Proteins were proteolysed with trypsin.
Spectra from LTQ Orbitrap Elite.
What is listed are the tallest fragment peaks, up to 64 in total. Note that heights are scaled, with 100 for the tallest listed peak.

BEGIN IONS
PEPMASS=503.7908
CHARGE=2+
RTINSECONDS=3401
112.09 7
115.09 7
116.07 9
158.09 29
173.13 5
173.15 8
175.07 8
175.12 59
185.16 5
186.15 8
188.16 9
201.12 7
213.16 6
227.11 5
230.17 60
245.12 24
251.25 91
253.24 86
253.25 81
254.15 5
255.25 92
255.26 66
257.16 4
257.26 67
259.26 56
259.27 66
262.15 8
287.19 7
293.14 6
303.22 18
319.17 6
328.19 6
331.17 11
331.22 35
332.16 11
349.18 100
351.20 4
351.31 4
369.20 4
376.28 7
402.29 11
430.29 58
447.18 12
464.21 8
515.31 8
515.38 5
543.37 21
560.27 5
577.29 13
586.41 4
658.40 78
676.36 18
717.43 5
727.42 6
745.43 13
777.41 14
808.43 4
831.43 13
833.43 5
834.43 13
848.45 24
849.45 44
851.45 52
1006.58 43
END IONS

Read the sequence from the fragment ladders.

The precursor appears at m/z 503.7908 with charge 2+; its neutral mass is 1005.567 Da.

y series from the C-terminal end, starting value H2O + H+ (19.018):
y1 175.12: +156.10 = R
y2 262.15: +87.03 = S
y3 349.18: +87.03 = S
y4 464.21: +115.03 = D
y5 577.29: +113.08 = L/I
y6 676.36: +99.07 = V
Final y -> MH+: 330.21 = T with the terminal +229.16

The b-ion series, read from the N-terminus, with a start of 1.007 (one proton):
b1 331.22: +330.21 = T with the terminal +229.16
b2 430.29: +99.07 = V
b3 543.37: +113.08 = L/I
b4 658.40: +115.03 = D
b5 745.43: +87.03 = S
Between the last b ion and the whole peptide (MH+ - H2O): 243.13 = a mass that would fit R + S

The peptide (+229.16)-TVIDSSR is the match, with a theoretical mass of 1005.566 Da. Caveat: nothing in these steps tells L from I.

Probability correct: 0.99
Fragment annotation: imm. R-NH3 = 112.09, y1-NH3 = 158.09, y1 = 175.12, tag ion = 230.17, y2-NH3 = 245.12, y2 = 262.15, a1 = 303.22, internal-VID = 328.19, y3-H2O = 331.17, b1 = 331.22, y3-NH3 = 332.16, y3 = 349.18, a2 = 402.29, b2 = 430.29, y4-NH3 = 447.18, y4 = 464.21, a3 = 515.38, b3 = 543.37, y5-NH3 = 560.27, y5 = 577.29, b4 = 658.40, y6 = 676.36, a5 = 717.43, b5-H2O = 727.42, b5 = 745.43, parent = 1006.58